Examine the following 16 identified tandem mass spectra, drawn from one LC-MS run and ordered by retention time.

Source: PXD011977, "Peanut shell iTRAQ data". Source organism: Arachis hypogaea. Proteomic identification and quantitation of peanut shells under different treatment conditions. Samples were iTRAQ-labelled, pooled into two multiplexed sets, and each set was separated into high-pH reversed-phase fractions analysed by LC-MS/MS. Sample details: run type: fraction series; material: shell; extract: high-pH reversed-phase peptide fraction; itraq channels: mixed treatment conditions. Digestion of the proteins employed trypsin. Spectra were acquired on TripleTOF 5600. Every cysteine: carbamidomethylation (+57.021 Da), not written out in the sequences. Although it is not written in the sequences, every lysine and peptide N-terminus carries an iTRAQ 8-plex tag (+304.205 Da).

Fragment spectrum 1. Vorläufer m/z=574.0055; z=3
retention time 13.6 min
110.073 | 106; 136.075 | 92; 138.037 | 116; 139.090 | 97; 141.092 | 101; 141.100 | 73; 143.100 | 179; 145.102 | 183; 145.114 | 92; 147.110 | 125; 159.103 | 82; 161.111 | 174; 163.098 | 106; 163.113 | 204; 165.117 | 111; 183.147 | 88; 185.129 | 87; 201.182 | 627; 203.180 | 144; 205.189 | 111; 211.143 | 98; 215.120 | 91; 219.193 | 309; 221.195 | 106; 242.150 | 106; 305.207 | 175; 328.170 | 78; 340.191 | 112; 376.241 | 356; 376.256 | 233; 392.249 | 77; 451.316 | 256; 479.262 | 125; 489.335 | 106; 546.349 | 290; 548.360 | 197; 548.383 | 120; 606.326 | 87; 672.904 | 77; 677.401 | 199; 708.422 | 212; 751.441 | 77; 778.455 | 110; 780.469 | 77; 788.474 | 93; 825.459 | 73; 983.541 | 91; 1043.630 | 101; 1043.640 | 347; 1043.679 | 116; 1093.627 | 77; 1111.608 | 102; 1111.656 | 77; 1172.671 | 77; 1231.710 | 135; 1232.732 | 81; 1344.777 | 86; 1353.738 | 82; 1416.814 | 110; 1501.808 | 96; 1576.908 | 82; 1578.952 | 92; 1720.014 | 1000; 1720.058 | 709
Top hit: ALGMPLERPK, confident
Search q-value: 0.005 | Precursor neutral mass: 1718.995 Da | Order not fixed by the main ion series: P5-R8
Assigned peaks: 376.256 -> b1, 451.316 -> y1, 489.335 -> b2, 546.349 -> b3, 672.904 -> y9²⁺, 677.401 -> b4, 1043.640 -> y6, 1172.671 -> b8, 1231.710 -> y8, 1344.777 -> y9

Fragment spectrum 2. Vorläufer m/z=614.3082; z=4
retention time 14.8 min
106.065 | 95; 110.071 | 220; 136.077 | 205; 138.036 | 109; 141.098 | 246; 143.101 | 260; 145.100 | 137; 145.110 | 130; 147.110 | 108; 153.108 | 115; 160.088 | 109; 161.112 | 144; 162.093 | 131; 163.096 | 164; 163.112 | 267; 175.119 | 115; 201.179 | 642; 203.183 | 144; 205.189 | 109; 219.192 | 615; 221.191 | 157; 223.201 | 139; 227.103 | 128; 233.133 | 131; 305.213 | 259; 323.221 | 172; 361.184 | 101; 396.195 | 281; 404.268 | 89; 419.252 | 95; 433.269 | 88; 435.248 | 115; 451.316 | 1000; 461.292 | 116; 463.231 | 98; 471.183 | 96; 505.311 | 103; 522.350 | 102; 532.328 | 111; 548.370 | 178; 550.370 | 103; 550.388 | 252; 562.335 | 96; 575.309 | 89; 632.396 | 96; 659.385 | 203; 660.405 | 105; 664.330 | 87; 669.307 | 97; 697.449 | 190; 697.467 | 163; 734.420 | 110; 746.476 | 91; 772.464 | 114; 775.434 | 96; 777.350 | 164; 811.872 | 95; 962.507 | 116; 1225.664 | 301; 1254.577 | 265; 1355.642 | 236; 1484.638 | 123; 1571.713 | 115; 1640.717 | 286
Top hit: YGREDEAETESSVFVK, probable
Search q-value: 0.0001 | Precursor neutral mass: 2453.204 Da | Order not fixed by the main ion series: Y1-D5, E6-E8, E10-S11, S12-V13
Assigned peaks: 136.077 -> imm(Y), 305.213 -> cleaved tag, 433.269 -> y5-H2O²⁺, 451.316 -> y1, 463.231 -> b5²⁺, 550.388 -> y2, 669.307 -> b9-H2O²⁺, 697.449 -> y3, 777.350 -> b11-H2O²⁺, 1254.577 -> b8, 1355.642 -> b9, 1571.713 -> b11, 1640.717 -> b12-H2O

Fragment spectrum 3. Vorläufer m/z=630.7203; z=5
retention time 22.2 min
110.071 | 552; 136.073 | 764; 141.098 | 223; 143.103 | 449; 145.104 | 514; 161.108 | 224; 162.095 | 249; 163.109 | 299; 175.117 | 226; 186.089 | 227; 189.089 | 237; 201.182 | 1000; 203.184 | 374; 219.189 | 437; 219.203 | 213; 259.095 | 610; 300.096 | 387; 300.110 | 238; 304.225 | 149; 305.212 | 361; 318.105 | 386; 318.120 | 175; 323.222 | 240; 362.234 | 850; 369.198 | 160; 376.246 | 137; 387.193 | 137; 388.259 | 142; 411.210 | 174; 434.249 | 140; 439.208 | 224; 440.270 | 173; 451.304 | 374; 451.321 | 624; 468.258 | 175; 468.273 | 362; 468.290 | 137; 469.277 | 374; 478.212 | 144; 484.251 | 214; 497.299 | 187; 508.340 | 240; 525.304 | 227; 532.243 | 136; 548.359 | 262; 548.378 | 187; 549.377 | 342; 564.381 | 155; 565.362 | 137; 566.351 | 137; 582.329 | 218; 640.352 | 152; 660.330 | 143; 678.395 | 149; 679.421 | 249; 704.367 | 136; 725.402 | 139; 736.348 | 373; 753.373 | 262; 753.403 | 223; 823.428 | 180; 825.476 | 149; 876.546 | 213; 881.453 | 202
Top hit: GYGGNAGSNAQAPSIADPGHFPTLGGK, probable
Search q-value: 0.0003 | Organism: Arachis hypogaea | Precursor neutral mass: 3148.565 Da | Order not fixed by the main ion series: G4-N5, A6-G7, S8-F21, P22-L24
Assigned peaks: 110.071 -> imm(H), 136.073 -> imm(Y), 305.212 -> cleaved tag, 362.234 -> b1, 439.208 -> PGHF internal, 451.321 -> y1, 497.299 -> a2, 508.340 -> y2, 525.304 -> b2, 565.362 -> y3, 582.329 -> b3, 736.348 -> b5-NH3, 753.373 -> b5, 876.546 -> y6, 881.453 -> b7

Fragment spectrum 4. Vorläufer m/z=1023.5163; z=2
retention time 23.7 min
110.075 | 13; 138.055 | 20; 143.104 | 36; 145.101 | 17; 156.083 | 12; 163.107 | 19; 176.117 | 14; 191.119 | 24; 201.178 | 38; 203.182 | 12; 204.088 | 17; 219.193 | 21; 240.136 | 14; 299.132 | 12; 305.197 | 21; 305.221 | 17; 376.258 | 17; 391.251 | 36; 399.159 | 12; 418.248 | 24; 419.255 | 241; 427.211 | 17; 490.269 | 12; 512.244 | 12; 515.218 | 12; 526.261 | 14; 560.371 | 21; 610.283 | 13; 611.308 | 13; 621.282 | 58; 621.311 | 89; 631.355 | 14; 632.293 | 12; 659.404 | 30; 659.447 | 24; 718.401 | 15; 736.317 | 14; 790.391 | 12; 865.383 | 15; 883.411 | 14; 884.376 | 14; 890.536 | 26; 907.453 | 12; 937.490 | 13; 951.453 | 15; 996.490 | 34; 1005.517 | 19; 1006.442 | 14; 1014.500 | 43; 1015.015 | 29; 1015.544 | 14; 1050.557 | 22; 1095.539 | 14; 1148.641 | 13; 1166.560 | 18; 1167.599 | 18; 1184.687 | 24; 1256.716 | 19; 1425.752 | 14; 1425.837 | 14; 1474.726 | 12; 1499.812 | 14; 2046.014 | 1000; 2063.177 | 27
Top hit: NPGGSYAVIFDAGSSGSR, probable
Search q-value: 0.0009 | Precursor neutral mass: 2045.018 Da | Order not fixed by the main ion series: P2-Y6, I9-F10, A12-R18
Assigned peaks: 419.255 -> b1, 736.317 -> y8, 865.383 -> y9-H2O, 996.490 -> y10, 1014.500 -> precursor-H2O²⁺, 1015.015 -> precursor-NH3²⁺, 1050.557 -> b8, 1095.539 -> y11, 1166.560 -> y12, 1425.752 -> b11, 2046.014 -> precursor

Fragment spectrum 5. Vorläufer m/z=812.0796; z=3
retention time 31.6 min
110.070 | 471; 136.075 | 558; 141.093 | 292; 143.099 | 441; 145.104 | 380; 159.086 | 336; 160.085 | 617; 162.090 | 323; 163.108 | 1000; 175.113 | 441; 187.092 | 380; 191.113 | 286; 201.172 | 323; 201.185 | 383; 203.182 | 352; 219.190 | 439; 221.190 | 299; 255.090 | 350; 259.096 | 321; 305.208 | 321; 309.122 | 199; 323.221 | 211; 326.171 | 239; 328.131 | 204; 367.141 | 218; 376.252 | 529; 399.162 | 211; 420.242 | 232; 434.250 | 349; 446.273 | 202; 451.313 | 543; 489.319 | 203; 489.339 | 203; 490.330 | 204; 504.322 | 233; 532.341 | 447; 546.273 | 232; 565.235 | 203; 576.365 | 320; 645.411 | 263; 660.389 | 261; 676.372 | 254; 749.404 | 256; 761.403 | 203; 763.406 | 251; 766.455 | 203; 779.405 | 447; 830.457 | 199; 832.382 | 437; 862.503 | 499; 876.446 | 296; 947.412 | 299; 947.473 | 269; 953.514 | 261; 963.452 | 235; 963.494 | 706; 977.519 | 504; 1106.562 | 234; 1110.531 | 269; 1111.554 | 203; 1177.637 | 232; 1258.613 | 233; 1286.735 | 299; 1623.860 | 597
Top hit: ALSGQTDEAFFSSNASALASR, probable
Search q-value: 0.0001 | Organism: Arachis hypogaea | Precursor neutral mass: 2433.217 Da | Order not fixed by the main ion series: G4-T6, A9-F11, S13-A17, L18-R21
Assigned peaks: 376.252 -> b1, 446.273 -> y4, 489.339 -> b2, 576.365 -> b3, 862.503 -> b6, 876.446 -> y9, 963.494 -> y10, 977.519 -> b7, 1106.562 -> b8

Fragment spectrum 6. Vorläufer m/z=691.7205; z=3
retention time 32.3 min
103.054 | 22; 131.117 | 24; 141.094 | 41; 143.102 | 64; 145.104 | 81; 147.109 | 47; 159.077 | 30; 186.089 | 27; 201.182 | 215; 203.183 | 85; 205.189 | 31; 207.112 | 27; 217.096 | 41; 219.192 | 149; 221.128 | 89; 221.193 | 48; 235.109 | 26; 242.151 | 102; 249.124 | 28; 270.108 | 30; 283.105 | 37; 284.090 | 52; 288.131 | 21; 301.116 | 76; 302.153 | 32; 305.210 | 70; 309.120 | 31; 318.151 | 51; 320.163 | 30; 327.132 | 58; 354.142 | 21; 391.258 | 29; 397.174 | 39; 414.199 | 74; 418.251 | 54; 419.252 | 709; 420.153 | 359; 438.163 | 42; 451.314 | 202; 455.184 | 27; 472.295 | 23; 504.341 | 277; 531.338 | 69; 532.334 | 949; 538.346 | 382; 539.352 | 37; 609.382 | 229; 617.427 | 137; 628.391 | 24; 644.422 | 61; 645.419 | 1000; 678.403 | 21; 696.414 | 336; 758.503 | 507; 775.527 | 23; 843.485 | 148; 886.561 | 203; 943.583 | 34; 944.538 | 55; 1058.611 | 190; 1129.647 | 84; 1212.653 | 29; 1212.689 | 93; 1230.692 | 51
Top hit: NLILQGDATFSASK, confident
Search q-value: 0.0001 | Precursor neutral mass: 2072.140 Da | Order not fixed by the main ion series: none
Assigned peaks: 159.077 -> SA internal, 221.128 -> TF-CO internal, 242.151 -> LQ internal, 249.124 -> TF internal, 305.210 -> cleaved tag, 391.258 -> a1, 414.199 -> LQGD internal, 419.252 -> b1, 451.314 -> y1, 504.341 -> a2, 532.334 -> b2, 538.346 -> y2, 539.352 -> y2+i, 609.382 -> y3, 617.427 -> a3, 628.391 -> b3-NH3, 645.419 -> b3, 678.403 -> y4-H2O, 696.414 -> y4, 758.503 -> b4, 843.485 -> y5, 886.561 -> b5, 943.583 -> b6, 944.538 -> y6, 1058.611 -> b7, 1129.647 -> b8, 1212.689 -> b9-H2O, 1230.692 -> b9

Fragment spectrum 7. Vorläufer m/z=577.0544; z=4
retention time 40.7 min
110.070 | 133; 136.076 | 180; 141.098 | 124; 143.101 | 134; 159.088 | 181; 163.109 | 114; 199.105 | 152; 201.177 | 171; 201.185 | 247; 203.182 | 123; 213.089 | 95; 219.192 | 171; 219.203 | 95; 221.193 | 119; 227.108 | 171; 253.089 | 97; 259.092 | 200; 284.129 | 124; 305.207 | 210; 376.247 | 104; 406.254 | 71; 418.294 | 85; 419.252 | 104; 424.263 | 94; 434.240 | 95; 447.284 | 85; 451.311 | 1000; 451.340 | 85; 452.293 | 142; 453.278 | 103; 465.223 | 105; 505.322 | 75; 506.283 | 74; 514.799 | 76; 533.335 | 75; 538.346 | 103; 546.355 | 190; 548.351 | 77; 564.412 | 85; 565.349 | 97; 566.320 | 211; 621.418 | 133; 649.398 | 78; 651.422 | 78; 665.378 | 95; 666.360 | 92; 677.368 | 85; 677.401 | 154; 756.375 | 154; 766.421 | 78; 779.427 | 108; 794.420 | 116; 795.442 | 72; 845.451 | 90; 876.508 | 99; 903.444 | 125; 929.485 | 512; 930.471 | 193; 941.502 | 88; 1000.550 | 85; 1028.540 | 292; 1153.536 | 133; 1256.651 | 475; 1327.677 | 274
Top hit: AAVMHDVLDAMPEGIK, confident
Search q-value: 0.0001 | Organism: Arachis hypogaea | Precursor neutral mass: 2304.188 Da | Order not fixed by the main ion series: H5-D6, L8-D9, P12-E13
Assigned peaks: 110.070 -> imm(H), 376.247 -> b1, 424.263 -> y5²⁺, 447.284 -> b2, 451.311 -> y1, 546.355 -> b3, 564.412 -> y2, 621.418 -> y3, 649.398 -> a4, 677.401 -> b4, 929.485 -> b6, 1000.550 -> a7, 1028.540 -> b7, 1256.651 -> b9, 1327.677 -> b10

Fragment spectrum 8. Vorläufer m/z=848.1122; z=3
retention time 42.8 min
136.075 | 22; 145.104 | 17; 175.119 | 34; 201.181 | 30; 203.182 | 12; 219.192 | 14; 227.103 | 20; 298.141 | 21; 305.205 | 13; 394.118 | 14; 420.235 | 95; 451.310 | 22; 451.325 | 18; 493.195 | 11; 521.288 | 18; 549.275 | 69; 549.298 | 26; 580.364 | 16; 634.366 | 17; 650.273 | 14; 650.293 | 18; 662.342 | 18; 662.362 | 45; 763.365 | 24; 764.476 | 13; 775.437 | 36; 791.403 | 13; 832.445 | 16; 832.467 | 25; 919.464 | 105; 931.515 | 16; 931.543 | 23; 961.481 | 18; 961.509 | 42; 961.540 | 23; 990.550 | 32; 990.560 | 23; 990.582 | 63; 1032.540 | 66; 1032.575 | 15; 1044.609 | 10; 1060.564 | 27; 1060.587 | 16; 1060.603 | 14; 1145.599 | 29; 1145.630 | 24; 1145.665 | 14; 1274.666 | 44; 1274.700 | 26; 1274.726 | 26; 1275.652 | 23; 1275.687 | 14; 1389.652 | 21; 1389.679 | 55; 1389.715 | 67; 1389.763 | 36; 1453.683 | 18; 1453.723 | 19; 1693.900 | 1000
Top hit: DELEGIVYDDVPEALEK, confident
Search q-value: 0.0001 | Precursor neutral mass: 2541.315 Da | Order not fixed by the main ion series: G5-I6, Y8-D10, P12-E13, A14-L15
Assigned peaks: 136.075 -> imm(Y), 420.235 -> b1, 451.325 -> y1, 521.288 -> a2, 549.275 -> b2, 580.364 -> y2, 634.366 -> a3, 662.362 -> b3, 764.476 -> y4, 791.403 -> b4, 961.509 -> b6, 990.582 -> y6, 1032.575 -> a7, 1060.587 -> b7, 1453.683 -> b10
Further peaks fit a co-eluting peptide: DEILGVIGGMTER, 2+, precursor 847.45. Ions: 175.119 -> y1, 650.293 -> y6, 832.467 -> b5, 919.464 -> y9, 1032.540 -> y10, 1145.630 -> y11, 1274.666 -> y12

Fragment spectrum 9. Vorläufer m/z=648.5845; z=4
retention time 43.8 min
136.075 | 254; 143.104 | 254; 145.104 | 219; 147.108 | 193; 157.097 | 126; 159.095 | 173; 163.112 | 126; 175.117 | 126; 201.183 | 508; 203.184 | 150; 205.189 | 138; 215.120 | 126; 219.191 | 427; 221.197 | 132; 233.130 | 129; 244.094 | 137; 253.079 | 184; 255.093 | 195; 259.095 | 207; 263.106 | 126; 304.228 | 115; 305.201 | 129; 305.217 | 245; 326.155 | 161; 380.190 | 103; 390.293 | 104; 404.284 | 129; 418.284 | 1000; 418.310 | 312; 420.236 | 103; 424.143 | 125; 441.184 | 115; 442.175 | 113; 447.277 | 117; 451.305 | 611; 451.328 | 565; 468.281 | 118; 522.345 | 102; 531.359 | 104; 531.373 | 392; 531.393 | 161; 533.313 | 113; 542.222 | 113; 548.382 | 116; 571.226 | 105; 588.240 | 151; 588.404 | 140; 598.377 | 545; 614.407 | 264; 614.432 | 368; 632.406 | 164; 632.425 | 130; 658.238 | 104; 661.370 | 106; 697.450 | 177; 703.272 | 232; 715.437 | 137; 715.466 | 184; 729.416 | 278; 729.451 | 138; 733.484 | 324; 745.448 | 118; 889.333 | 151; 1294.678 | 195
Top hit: LLTTPNNDFDADQLMFK, probable
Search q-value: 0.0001 | Precursor neutral mass: 2590.309 Da | Order not fixed by the main ion series: T4-L14
Assigned peaks: 390.293 -> a1, 418.284 -> b1, 451.305 -> y1, 531.373 -> b2, 598.377 -> y2, 614.407 -> b3-H2O, 632.425 -> b3, 715.466 -> b4-H2O, 729.416 -> y3

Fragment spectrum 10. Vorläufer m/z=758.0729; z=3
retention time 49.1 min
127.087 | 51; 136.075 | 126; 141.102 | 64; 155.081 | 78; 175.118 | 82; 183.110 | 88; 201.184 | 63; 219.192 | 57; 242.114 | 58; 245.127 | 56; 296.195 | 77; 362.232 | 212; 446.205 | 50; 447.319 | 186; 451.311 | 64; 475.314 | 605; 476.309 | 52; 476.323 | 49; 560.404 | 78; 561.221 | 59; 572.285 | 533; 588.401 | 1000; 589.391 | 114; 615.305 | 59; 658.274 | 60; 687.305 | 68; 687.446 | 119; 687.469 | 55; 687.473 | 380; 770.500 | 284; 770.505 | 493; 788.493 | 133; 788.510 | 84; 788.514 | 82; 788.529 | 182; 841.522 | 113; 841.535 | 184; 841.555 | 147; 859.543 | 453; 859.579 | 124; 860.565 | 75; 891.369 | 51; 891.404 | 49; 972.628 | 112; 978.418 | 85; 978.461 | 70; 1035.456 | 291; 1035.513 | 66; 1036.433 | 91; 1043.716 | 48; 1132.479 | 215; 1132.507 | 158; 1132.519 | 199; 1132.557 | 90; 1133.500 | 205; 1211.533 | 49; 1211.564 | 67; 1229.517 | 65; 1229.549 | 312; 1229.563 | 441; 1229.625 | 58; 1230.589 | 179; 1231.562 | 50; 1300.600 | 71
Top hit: GLLVTAIAPPGSGFDFYSR, confident
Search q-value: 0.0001 | Precursor neutral mass: 2271.197 Da | Order not fixed by the main ion series: G13-F14, F16-S18
Assigned peaks: 127.087 -> PG-CO internal, 136.075 -> imm(Y), 155.081 -> PG internal, 175.118 -> y1, 242.114 -> PGS internal, 245.127 -> y2-NH3, 362.232 -> b1, 446.205 -> y7²⁺, 447.319 -> a2, 475.314 -> b2, 560.404 -> a3, 572.285 -> y4, 588.401 -> b3, 687.305 -> y5, 687.469 -> b4, 770.505 -> b5-H2O, 788.514 -> b5, 841.535 -> b6-H2O, 859.543 -> b6, 891.404 -> y7, 972.628 -> b7, 978.418 -> y8, 1035.456 -> y9, 1132.507 -> y10, 1211.533 -> y11-H2O, 1229.563 -> y11, 1300.600 -> y12

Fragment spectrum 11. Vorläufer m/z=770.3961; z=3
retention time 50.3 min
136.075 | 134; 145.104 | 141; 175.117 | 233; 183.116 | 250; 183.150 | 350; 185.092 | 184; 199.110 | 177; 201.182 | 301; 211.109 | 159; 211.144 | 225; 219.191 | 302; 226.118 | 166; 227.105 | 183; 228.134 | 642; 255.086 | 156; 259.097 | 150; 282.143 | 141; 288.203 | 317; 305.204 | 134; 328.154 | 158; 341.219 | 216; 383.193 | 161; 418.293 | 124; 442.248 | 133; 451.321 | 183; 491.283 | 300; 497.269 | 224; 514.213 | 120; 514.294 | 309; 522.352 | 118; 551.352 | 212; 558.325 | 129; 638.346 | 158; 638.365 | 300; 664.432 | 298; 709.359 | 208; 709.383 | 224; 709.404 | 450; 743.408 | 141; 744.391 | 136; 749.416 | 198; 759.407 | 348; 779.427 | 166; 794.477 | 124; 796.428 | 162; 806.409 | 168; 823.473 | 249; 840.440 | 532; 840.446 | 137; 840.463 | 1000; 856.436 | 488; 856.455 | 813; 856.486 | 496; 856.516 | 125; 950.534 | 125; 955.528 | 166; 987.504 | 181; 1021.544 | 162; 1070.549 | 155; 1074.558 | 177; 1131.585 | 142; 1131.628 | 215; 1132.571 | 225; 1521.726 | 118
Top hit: WFALQAMSDVPSNVANVR, confident
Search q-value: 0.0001 | Organism: Arachis hypogaea | Precursor neutral mass: 2308.166 Da | Order not fixed by the main ion series: L4-Q5, A6-S8, S12-N13, V14-V17
Assigned peaks: 175.117 -> y1, 491.283 -> b1, 558.325 -> y5, 638.365 -> b2, 709.404 -> b3, 759.407 -> y7, 856.455 -> y8, 950.534 -> b5, 955.528 -> y9, 1070.549 -> y10

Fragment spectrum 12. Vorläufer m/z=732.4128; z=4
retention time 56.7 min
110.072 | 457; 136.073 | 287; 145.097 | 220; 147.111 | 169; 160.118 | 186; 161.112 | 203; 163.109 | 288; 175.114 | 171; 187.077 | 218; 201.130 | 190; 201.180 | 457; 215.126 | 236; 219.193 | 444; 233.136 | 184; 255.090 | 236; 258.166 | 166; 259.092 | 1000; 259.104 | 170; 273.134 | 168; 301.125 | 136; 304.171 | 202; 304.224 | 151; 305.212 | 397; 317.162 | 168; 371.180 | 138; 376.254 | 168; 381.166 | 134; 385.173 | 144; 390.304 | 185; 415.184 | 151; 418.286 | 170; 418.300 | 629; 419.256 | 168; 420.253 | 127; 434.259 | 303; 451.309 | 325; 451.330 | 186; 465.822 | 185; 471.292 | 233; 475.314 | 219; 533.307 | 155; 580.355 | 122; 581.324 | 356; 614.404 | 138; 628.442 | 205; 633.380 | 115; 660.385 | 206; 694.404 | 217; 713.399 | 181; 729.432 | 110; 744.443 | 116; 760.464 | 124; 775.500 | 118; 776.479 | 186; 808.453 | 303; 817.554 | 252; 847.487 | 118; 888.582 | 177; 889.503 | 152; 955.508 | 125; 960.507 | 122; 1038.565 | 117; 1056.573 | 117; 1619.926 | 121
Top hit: EFINFTLHYIADLDIPIKR, probable
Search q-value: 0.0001 | Precursor neutral mass: 2925.622 Da | Order not fixed by the main ion series: L7-D14, P16-R19
Assigned peaks: 110.072 -> imm(H), 305.212 -> cleaved tag, 434.259 -> b1, 465.822 -> y5²⁺, 581.324 -> b2, 694.404 -> b3, 808.453 -> b4, 817.554 -> y4, 955.508 -> b5, 1038.565 -> b6-H2O, 1056.573 -> b6

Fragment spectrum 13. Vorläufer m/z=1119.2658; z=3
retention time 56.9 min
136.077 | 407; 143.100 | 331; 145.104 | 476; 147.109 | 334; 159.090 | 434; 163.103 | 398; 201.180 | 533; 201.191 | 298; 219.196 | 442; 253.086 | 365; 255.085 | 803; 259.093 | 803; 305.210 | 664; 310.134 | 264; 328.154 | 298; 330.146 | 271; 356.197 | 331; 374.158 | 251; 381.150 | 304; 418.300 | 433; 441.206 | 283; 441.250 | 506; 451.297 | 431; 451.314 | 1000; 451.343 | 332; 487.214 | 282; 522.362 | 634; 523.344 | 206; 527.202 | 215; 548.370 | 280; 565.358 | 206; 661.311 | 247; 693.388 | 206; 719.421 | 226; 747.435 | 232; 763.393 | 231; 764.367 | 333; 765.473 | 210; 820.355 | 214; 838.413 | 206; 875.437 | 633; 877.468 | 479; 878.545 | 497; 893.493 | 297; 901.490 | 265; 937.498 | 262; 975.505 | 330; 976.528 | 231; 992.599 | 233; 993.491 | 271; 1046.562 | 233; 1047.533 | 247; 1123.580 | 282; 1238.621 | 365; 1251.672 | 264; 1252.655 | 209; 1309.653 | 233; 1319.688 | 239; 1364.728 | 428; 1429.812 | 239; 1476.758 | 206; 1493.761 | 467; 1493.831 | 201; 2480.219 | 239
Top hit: IM[Oxidation]SLIDSGNIEPTELLADMDNQIAK, probable
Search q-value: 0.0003 | Precursor neutral mass: 3354.776 Da | Order not fixed by the main ion series: M2-I5, D6-N9, P12-L16, M19-I23
Assigned peaks: 305.210 -> cleaved tag, 418.300 -> b1, 451.314 -> y1, 522.362 -> y2, 747.435 -> b4-H2O, 878.545 -> b5, 1123.580 -> y7, 1238.621 -> y8, 1251.672 -> b9, 1309.653 -> y9, 1364.728 -> b10, 1476.758 -> b11-NH3, 1493.761 -> b11

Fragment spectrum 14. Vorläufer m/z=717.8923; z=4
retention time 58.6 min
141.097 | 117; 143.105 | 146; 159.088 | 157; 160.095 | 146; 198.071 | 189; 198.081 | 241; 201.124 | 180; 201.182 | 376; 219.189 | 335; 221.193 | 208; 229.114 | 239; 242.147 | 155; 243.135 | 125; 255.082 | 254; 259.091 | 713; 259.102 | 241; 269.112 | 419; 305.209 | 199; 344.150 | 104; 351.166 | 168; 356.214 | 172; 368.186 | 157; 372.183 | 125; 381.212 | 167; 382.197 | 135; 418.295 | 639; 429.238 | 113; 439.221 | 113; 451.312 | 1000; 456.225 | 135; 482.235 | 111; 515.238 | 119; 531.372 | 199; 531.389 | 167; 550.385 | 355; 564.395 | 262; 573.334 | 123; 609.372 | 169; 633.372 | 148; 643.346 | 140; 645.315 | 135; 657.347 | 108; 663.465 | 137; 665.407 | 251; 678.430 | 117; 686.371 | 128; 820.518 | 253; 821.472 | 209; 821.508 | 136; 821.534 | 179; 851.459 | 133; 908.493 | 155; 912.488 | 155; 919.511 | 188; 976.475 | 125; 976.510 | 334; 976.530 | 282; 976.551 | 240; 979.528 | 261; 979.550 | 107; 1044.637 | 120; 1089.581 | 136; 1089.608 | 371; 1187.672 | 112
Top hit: IIGESDGIVEFLQNEVGVDVK, probable
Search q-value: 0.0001 | Precursor neutral mass: 2867.540 Da | Order not fixed by the main ion series: G3-D6, V9-V16, G17-V18
Assigned peaks: 418.295 -> b1, 451.312 -> y1, 531.389 -> b2, 550.385 -> y2, 573.334 -> y8-H2O²⁺, 665.407 -> y3, 821.508 -> y5, 919.511 -> b6, 976.530 -> b7, 1089.608 -> b8

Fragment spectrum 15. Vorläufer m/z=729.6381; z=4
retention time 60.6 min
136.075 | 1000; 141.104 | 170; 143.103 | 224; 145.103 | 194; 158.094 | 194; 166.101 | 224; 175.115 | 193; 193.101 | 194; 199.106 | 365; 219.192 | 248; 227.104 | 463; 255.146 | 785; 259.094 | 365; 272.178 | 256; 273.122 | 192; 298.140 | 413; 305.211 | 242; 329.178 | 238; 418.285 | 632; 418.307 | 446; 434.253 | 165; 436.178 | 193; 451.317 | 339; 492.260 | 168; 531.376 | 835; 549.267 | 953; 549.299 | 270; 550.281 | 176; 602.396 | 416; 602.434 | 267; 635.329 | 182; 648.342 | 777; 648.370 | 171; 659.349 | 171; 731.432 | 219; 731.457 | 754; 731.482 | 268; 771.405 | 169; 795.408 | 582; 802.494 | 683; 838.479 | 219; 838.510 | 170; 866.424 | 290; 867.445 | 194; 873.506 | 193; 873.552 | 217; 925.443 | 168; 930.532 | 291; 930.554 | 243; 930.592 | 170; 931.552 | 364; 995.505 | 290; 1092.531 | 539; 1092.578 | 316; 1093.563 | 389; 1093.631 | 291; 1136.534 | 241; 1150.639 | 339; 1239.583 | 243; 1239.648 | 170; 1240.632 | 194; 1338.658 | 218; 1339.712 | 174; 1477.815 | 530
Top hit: LLAEAAGYGSQLVVFPEAFVGGYPR, confident
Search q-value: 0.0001 | Precursor neutral mass: 2914.523 Da | Order not fixed by the main ion series: L1-L2, A3-E4, S10-V13, V14-F15, E17-A18, G22-R25
Assigned peaks: 136.075 -> imm(Y), 158.094 -> y1-NH3, 255.146 -> y2-NH3, 298.140 -> PEA internal, 305.211 -> cleaved tag, 329.178 -> SQL internal, 436.178 -> YGSQ internal, 492.260 -> y4, 531.376 -> b2, 549.267 -> y5, 648.342 -> y6, 731.457 -> b4, 795.408 -> y7, 802.494 -> b5, 873.552 -> b6, 930.554 -> b7, 995.505 -> y9, 1092.531 -> y10, 1093.631 -> b8, 1150.639 -> b9, 1240.632 -> y24-H2O²⁺, 1338.658 -> y12

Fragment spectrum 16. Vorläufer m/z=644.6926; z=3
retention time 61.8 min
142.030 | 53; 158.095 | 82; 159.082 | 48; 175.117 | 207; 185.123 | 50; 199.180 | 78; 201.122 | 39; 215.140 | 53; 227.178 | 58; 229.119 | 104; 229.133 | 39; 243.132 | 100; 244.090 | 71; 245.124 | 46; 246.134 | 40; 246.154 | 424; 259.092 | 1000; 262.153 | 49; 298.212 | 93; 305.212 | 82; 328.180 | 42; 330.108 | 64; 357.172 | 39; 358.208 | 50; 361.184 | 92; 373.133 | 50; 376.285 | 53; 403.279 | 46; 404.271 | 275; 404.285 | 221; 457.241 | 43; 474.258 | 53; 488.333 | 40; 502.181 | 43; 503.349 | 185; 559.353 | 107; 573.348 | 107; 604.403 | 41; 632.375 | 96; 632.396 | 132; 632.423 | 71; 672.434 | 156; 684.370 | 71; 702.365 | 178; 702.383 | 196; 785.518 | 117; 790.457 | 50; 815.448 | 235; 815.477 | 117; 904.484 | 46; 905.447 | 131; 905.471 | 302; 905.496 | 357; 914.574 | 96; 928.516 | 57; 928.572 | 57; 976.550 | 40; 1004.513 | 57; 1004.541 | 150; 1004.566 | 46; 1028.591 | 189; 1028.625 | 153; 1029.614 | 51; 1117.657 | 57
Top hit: VVEASDVILEVLDAR, confident
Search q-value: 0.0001 | Precursor neutral mass: 1931.056 Da | Order not fixed by the main ion series: A4-S5, E10-L12
Assigned peaks: 158.095 -> y1-NH3, 175.117 -> y1, 229.133 -> y2-NH3, 246.154 -> y2, 305.212 -> cleaved tag, 361.184 -> y3, 376.285 -> a1, 404.285 -> b1, 457.241 -> y4-NH3, 503.349 -> b2, 604.403 -> a3, 632.396 -> b3, 684.370 -> y6-H2O, 702.383 -> y6, 790.457 -> b5, 815.448 -> y7, 905.496 -> b6, 1004.566 -> b7, 1117.657 -> b8